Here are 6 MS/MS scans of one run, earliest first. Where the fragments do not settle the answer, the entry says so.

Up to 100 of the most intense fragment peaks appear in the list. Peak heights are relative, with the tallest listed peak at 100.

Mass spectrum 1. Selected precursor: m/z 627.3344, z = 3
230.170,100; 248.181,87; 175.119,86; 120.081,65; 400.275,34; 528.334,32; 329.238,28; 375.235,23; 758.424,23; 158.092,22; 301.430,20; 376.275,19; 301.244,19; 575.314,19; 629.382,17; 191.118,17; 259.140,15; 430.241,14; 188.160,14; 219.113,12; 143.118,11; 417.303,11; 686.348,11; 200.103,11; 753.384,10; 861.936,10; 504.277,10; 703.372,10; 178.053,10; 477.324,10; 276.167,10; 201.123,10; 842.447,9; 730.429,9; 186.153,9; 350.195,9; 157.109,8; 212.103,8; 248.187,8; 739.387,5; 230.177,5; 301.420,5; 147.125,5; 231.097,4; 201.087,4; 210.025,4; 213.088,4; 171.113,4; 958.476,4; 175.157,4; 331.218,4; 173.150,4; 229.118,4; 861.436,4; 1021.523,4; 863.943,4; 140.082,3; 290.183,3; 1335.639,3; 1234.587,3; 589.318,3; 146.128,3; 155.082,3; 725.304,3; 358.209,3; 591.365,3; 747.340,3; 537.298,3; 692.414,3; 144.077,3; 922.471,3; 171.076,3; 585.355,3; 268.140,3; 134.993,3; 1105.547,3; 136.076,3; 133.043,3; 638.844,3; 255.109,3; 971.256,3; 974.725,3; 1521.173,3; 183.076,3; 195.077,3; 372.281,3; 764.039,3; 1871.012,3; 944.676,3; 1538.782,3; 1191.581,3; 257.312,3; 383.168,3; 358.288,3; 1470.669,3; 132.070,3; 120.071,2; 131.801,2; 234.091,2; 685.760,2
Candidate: [+229.1629]-VAQTEFDRQAEVTR via the M+1 peak
Chance of being right: 99%
Observed mass: 1878.981 Da (M+1 peak)
Assignments: 175.12 y1+ +R | 276.17 y2+ +T | 375.24 y3+ +V | 504.28 y4+ +E | 575.31 y5+ +A | 703.37 y6+ +Q | 430.24 y7++ +R | 329.24 b1+ +[+229.1629]-V | 400.28 b2+ +A | 528.33 b3+ +Q | 629.38 b4+ +T | 758.42 b5+ +E | 157.11 y1-H2O+ | 158.09 y1-NH3+ | 259.14 y2-NH3+ | 358.21 y3-NH3+ | 686.35 y6-NH3+ | 842.45 y7-NH3+ | 301.24 a1+ | 372.28 a2+ | 730.43 a5+ | 183.08 internal-AE-H2O | 200.10 internal-AQ | 201.09 internal-AE | 201.12 internal-VT | 213.09 internal-TE-H2O | 229.12 internal-EV | 231.10 internal-TE | 120.08 F immonium | 230.17 cleaved tag

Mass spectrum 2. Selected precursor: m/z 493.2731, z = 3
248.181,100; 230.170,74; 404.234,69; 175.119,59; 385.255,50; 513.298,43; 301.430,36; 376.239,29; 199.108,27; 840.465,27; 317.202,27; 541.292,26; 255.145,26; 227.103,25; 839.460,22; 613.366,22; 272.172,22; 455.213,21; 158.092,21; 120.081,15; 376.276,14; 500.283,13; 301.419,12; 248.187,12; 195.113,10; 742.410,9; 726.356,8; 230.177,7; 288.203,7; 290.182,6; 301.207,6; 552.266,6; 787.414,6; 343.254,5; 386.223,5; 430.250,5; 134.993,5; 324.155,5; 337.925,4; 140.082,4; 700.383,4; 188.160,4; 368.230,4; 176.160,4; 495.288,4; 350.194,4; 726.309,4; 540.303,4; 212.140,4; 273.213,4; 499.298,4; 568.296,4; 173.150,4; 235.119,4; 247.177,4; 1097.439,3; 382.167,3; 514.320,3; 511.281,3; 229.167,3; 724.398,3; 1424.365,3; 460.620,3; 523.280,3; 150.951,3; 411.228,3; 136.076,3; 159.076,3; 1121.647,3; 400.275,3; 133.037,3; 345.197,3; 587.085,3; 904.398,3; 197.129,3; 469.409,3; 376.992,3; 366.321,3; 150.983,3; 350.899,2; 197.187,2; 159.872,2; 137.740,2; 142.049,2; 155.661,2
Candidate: [+229.1629]-SSHPPELDLPR via the M+1 peak
Chance of being right: 99%
Observed mass: 1476.797 Da (M+1 peak)
Assignments: 175.12 y1+ +R | 272.17 y2+ +P | 385.26 y3+ +L | 500.28 y4+ +D | 613.37 y5+ +L | 742.41 y6+ +E | 839.46 y7+ +P | 317.20 b1+ +[+229.1629]-S | 404.23 b2+ +S | 541.29 b3+ +H | 158.09 y1-NH3+ | 255.15 y2-NH3+ | 368.23 y3-NH3+ | 724.40 y6-H2O+ | 411.23 y7-H2O++ | 386.22 b2-H2O+ | 523.28 b3-H2O+ | 376.24 a2+ | 513.30 a3+ | 195.11 internal-PP | 199.11 internal-PE-CO | 227.10 internal-PE | 235.12 internal-HP | 324.16 internal-PPE | 455.21 internal-PELD | 552.27 internal-PPELD | 568.30 internal-PELDL | 230.17 cleaved tag | 840.47 y7+ M+1

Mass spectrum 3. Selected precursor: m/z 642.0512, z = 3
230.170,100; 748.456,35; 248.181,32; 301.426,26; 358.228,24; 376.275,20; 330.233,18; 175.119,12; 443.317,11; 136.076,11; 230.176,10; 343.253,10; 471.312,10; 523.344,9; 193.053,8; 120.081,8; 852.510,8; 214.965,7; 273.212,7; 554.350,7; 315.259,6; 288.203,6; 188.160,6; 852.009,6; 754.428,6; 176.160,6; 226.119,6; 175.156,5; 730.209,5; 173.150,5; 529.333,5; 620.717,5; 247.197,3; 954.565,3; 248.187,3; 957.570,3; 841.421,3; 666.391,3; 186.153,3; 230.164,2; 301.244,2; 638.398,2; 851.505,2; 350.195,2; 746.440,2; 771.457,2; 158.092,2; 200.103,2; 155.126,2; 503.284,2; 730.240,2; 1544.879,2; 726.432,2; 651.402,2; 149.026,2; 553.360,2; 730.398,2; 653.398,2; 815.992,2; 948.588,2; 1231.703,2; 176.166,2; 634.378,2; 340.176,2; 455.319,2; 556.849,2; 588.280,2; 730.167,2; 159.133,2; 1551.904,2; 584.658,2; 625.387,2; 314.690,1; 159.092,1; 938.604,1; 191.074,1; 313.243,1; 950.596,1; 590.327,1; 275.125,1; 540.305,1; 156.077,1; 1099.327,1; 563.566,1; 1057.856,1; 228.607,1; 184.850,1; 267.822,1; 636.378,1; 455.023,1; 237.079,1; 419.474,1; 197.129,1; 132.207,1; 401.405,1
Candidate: [+229.1629]-QLM[+15.9949]AEK[+229.1629]PQFK[+229.1629] via the M+1 peak
Chance of being right: 99%
Observed mass: 1923.132 Da (M+1 peak)
Assignments: 376.28 y1+ +K[+229.1629] | 523.34 y2+ +F | 651.40 y3+ +Q | 748.46 y4+ +P | 553.36 y5++ +K[+229.1629] | 653.40 y7++ +AE | 358.23 b1+ +[+229.1629]-Q | 471.31 b2+ +L | 634.38 y3-NH3+ | 554.35 b3-CH4SO+ | 625.39 b4-CH4SO+ | 754.43 b5-CH4SO+ | 330.23 a1+ | 443.32 a2+ | 120.08 F immonium | 230.17 cleaved tag

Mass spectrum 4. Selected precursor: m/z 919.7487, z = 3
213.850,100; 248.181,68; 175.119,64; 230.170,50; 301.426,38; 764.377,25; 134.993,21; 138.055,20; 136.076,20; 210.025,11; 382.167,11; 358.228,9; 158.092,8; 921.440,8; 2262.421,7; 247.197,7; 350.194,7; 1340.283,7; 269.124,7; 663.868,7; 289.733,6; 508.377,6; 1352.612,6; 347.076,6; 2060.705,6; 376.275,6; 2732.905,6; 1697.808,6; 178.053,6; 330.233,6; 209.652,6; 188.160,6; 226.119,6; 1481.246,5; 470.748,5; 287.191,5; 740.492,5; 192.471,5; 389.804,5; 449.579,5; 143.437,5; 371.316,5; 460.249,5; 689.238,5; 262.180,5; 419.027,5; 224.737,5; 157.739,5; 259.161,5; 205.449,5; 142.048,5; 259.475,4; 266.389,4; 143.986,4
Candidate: [+229.1629]-GAYQDFNGM[+15.9949]DRDYGPGSYGGLDR via the M+1 peak
Chance of being right: 70%
Could also be: [+229.1629]-GAYQDFNGMDRDYGP[+15.9949]GSYGGLDR via the M+1 peak 10%
The doubt is over which residue is modified.
Observed mass: 2756.224 Da (M+1 peak)
Assignments (best match): 175.12 y1+ +R | 460.25 y4+ +GLD | 921.44 y9+ | 287.19 b1+ +[+229.1629]-G | 358.23 b2+ +A | 764.38 b5+ +YQD | 158.09 y1-NH3+ | 330.23 a2+ | 136.08 Y immonium | 230.17 cleaved tag

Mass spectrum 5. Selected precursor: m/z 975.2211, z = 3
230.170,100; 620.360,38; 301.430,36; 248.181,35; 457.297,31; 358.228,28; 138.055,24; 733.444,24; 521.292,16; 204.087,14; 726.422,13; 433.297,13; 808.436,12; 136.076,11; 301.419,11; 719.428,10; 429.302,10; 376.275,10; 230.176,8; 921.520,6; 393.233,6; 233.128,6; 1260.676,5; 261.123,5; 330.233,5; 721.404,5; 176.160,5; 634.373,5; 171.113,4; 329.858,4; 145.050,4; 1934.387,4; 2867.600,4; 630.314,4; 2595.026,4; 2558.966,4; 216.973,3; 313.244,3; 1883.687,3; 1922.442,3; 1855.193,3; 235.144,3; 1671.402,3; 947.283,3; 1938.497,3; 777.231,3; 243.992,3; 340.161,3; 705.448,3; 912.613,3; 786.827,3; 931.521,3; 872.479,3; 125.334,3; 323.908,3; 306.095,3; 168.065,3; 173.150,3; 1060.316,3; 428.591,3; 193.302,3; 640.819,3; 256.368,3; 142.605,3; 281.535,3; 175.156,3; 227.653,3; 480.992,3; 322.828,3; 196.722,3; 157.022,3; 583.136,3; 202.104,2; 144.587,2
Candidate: [+229.1629]-QVYIPTYK[+229.1629]PNPNQISSSNGK[+229.1629] via the M+1 peak
Chance of being right: 95%
Observed mass: 2922.641 Da (M+1 peak)
Assignments: 376.28 y1+ +K[+229.1629] | 433.30 y2+ +G | 634.37 y4+ +SN | 721.40 y5+ +S | 808.44 y6+ +S | 921.52 y7+ +I | 1260.68 y10+ +PNQ | 358.23 b1+ +[+229.1629]-Q | 457.30 b2+ +V | 620.36 b3+ +Y | 733.44 b4+ +I | 330.23 a1+ | 429.30 a2+ | 705.45 a4+ | 340.16 internal-PNQ | 719.43 internal-PTYK[+229.1629] | 136.08 Y immonium | 230.17 cleaved tag

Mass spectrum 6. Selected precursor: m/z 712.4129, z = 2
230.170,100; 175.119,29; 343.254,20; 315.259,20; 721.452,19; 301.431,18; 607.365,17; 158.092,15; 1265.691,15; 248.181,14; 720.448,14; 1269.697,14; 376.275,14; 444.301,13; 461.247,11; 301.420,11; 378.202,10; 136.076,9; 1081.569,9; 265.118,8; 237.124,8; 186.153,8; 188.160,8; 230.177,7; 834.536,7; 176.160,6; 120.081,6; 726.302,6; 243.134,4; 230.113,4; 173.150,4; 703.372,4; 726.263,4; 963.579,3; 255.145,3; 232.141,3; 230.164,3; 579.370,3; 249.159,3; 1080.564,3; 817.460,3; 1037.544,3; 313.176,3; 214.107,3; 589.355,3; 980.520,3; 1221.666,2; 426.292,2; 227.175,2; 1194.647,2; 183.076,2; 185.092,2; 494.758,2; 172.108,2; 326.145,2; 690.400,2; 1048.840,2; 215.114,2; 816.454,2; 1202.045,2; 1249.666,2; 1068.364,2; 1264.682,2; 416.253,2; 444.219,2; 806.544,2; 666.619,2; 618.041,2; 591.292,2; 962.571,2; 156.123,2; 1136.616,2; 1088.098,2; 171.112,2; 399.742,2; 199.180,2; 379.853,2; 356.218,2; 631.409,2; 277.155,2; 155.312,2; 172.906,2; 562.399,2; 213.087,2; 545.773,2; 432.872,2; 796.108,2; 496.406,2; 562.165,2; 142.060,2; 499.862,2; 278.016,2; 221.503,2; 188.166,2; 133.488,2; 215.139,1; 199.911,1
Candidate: [+229.1629]-LTYLLETQGR via the M+1 peak
Chance of being right: 99%
Observed mass: 1422.811 Da (M+1 peak)
Assignments: 175.12 y1+ +R | 232.14 y2+ +G | 461.25 y4+ +TQ | 703.37 y6+ +LE | 816.45 y7+ +L | 1080.56 y9+ +TY | 343.25 b1+ +[+229.1629]-L | 444.30 b2+ +T | 607.37 b3+ +Y | 720.45 b4+ +L | 962.57 b6+ +LE | 158.09 y1-NH3+ | 215.11 y2-NH3+ | 444.22 y4-NH3+ | 426.29 b2-H2O+ | 589.36 b3-H2O+ | 315.26 a1+ | 579.37 a3+ | 356.22 internal-LLE | 378.20 internal-TYL | 136.08 Y immonium | 230.17 cleaved tag | 721.45 b4+ M+1 | 817.46 y7+ M+1 | 963.58 b6+ M+1 | 1081.57 y9+ M+1

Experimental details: The material is from Mus musculus. Insoluble proteome of hippocampus from 12-month-old wild-type and N40K transgenic mice (splicing-related Alzheimer's disease model) was profiled to find protein changes in insoluble fractions. Samples were TMT-multiplexed and fractionated by basic pH reverse-phase chromatography before LC-MS/MS. Sample details: run type: fraction series; material: hippocampus; time: 12 months of age; extract: RIPA-insoluble fraction (8 M urea, 2% SDS); tmt mix: wild type and N40K transgenic; fraction: 29. Cleaved with trypsin. Instrument: Q Exactive HF; fragmentation: HCD.